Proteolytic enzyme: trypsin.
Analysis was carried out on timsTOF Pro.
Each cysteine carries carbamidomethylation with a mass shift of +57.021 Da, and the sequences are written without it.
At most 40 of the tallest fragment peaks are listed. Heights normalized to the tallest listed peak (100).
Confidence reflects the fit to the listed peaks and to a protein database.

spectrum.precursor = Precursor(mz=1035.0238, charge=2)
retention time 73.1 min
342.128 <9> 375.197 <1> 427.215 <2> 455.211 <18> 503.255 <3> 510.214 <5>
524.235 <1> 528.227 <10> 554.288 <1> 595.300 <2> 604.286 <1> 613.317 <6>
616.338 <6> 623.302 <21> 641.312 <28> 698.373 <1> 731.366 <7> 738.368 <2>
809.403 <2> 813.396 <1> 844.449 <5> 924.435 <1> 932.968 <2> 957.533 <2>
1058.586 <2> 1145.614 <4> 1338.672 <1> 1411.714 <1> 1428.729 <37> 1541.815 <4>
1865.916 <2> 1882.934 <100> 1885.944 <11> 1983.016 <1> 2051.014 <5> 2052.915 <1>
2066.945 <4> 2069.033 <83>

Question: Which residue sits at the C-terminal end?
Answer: K, that is, lysine.

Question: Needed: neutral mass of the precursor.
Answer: The value is 2068.033 Da, the product of (m/z − 1.00728) and 2.

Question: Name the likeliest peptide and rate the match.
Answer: {"SVPDEIPADSTLLDLQNNK": "99%"}

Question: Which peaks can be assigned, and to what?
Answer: 342.13 int. PDE | 375.20 y3 | 455.21 int. PDEI | 503.26 y4 | 510.21 b5-H2O | 528.23 b5 | 613.32 a6 | 616.34 y5 | 623.30 b6-H2O | 641.31 b6 | 731.37 y6 | 738.37 b7 | 809.40 b8 | 844.45 y7 | 924.44 b9 | 932.97 y17-H2O^2 | 957.53 y8 | 1058.59 y9 | 1145.61 y10 | 1338.67 b13 | 1411.71 y13-NH3 | 1428.73 y13 | 1541.82 y14 | 1865.92 y17-NH3 | 1882.93 y17 | 2069.03 parent